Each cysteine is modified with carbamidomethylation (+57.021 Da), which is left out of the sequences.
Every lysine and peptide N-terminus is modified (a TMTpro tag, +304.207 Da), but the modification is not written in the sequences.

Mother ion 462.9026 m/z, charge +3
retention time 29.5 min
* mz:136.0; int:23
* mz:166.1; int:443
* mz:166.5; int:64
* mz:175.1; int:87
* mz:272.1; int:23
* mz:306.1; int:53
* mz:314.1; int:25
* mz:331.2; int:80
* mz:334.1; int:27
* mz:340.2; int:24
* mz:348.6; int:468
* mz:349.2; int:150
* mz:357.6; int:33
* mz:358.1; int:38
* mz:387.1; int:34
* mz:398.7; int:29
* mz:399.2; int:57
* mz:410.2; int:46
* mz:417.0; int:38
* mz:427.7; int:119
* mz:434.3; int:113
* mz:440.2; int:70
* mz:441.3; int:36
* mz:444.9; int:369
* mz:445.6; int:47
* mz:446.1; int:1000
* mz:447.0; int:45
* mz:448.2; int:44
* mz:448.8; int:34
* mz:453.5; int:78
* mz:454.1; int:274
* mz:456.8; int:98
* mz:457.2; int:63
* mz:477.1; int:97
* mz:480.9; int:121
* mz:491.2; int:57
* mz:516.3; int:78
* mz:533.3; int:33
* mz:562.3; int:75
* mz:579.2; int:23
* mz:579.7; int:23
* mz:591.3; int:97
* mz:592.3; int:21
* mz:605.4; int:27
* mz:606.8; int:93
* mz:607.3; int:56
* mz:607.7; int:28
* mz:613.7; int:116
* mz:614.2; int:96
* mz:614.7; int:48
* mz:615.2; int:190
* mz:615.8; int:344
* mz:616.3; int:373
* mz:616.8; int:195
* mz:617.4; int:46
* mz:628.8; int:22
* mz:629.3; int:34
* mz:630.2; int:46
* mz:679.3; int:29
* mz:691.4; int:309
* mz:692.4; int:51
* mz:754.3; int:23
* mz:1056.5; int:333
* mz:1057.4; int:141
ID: EGAEYSDRR
Confidence: 0.99
Modified residues: only the fixed ones | Chemical formula: C51[13C]7H92N16[15N]2O21 | Monoisotopic mass: 1385.6860 Da | Mass error: -0.0 ppm | Intensity explained: 51% | Bond coverage: 8 of 8 | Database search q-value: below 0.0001 | Protein's organism: Streptomyces formicae | Precursor neutral mass: 1385.686 Da
Interpreted peaks:
136.0,imm Y
166.1,y2^2+
175.1,y1
331.2,y2
348.6,y5^2+
427.7,b5^2+
434.3,b1
446.1,y3
447.0,y3 13C
448.8,y7^2+
456.8,prec-H2O^3+
477.1,y8^2+
491.2,b2
516.3,y4-NH3
533.3,y4
562.3,b3
606.8,b8^2+
691.4,b4
692.4,b4 13C
1056.5,b7
1057.4,b7 13C

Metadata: The biological material was derived from Streptomyces formicae. Experimental condition: material: whole-cell biomass; medium: SFM agar; time: 5 days growth. Protease: trypsin. Recorded with CID fragmentation (instrument: Orbitrap Eclipse). MS2 resolution: low (0.5 m/z tolerance).